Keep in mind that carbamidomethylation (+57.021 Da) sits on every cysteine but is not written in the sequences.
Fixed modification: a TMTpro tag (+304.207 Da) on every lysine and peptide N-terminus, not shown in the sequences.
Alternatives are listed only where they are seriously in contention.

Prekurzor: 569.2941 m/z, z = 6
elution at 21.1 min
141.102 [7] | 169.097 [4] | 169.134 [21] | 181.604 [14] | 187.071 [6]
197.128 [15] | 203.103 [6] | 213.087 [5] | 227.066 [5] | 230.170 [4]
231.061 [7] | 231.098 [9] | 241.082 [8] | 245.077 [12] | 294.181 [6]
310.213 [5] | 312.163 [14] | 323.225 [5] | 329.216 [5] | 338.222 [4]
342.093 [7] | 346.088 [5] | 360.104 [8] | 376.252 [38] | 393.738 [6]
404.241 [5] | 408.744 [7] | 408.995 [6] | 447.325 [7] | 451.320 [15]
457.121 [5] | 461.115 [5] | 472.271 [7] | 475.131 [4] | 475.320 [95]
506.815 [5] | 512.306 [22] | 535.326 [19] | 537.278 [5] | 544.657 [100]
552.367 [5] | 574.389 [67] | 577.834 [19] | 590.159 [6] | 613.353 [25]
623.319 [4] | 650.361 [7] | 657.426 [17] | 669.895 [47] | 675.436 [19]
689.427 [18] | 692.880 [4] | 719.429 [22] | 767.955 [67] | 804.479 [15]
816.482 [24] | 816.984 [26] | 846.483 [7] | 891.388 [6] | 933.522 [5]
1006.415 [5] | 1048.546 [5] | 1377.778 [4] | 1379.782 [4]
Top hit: AVVTEEDDDDEDAAPPVIAPRPDHTK (confidence 99%)
Theoretical neutral mass: 3409.7135 Da
Precursor error: +2.2 ppm
Backbone bonds with an ion: 16 of 25
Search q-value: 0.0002
Taxon: Mus musculus
Precursor neutral mass: 3409.721 Da
Specificity: one end was not made by the enzyme
Order not shown by the fragments: D8-A14, P20-D23
Fragment matches: 141.102 int. AP-CO | 169.097 int. AP | 169.134 int. PV-CO | 187.071 int. DA | 197.128 int. PV | 203.103 int. TE-CO | 213.087 int. PD | 227.066 int. ED-H2O | 231.061 int. DD | 231.098 int. TE | 245.077 int. ED | 294.181 int. PPV | 310.213 int. PVI | 342.093 int. EDD-H2O | 346.088 int. DDD | 360.104 int. EDD | 376.252 b1 | 447.325 a2 | 451.320 y1 | 461.115 int. DDDD | 475.131 int. EDDD | 475.320 b2 | 512.306 y11+++ | 544.657 y12+++ | 552.367 y2 | 574.389 b3 | 577.834 y7++ | 613.353 y8++ | 657.426 b4-H2O | 669.895 y9++ | 675.436 b4 | 689.427 y3 | 719.429 y10++ | 767.955 y11++ | 804.479 b5 | 816.482 y12++ | 816.984 y12++ M+1 | 933.522 b6 | 1048.546 b7

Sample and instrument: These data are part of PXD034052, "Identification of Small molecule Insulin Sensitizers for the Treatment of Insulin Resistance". Sample species: Mus musculus. Sample conditions: multiplex: pooled TMTpro-16plex channels of mixed experimental conditions. The peptides result from digestion with trypsin. Acquisition: HCD on Orbitrap Eclipse.